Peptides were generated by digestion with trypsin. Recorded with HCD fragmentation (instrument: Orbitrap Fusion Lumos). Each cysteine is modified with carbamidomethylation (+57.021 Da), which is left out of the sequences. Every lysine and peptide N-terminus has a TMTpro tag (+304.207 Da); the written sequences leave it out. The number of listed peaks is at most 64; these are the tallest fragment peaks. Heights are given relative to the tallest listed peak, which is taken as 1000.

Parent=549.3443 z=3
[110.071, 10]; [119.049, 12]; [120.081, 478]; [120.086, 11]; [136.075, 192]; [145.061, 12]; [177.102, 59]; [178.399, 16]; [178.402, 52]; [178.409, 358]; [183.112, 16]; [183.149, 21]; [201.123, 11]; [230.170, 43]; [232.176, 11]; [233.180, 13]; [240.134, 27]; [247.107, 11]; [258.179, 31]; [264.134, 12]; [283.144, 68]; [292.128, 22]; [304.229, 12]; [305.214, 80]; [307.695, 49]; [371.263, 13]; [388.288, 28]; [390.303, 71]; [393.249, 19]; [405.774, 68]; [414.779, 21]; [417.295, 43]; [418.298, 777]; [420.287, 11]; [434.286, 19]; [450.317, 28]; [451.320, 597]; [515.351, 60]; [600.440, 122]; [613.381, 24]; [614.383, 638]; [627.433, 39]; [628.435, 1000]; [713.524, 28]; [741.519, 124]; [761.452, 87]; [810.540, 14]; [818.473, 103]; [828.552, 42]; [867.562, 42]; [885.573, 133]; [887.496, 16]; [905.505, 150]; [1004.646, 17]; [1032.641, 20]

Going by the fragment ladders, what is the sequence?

For the precursor at m/z 549.3443 in charge state 3+, the neutral mass is 1645.011 Da.

Stepping through the y ions from the C-terminus, beginning from water plus a proton (19.018):
y1 451.320: +432.302 = K(+304.21)
y2 614.383: +163.063 = Y
y3 761.452: +147.069 = F
y4 818.473: +57.021 = G
y5 905.505: +87.032 = S
Interval from the last y ion to the full peptide (MH+): 740.51 = unidentified residues

b ions: N-terminus first, starting mass one proton (1.007):
b1 418.298: +417.291 = L/I with the terminal +304.21
b2 515.351: +97.053 = P
b3 628.435: +113.084 = L/I
b4 741.519: +113.084 = L/I
b5 828.552: +87.033 = S
b6 885.573: +57.021 = G
b7 1032.641: +147.068 = F
Beyond the last b ion, up to the whole peptide (MH+, less water): 595.37 = a gap that could be K(+304.21) + Y

We match the spectrum to LPLISGFYK, calculated mass 1645.010 Da. The ladders do not distinguish L from I.

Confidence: 99%
Annotated peaks: 451.320 is y1 +K | 614.383 is y2 +Y | 307.695 is y2++ | 761.452 is y3 +F | 818.473 is y4 +G | 905.505 is y5 +S | 418.298 is b1 +L | 515.351 is b2 +P | 628.435 is b3 +L | 741.519 is b4 +I | 828.552 is b5 +S | 885.573 is b6 +G | 1032.641 is b7 +F | 887.496 is y5-H2O | 810.540 is b5-H2O | 867.562 is b6-H2O | 390.303 is a1 | 600.440 is a3 | 713.524 is a4 | 1004.646 is a7 | 145.061 is internal-SG | 183.112 is internal-IS-H2O | 201.123 is internal-IS | 292.128 is internal-SGF | 120.081 is Imm-F | 136.075 is Imm-Y | 305.214 is tag ion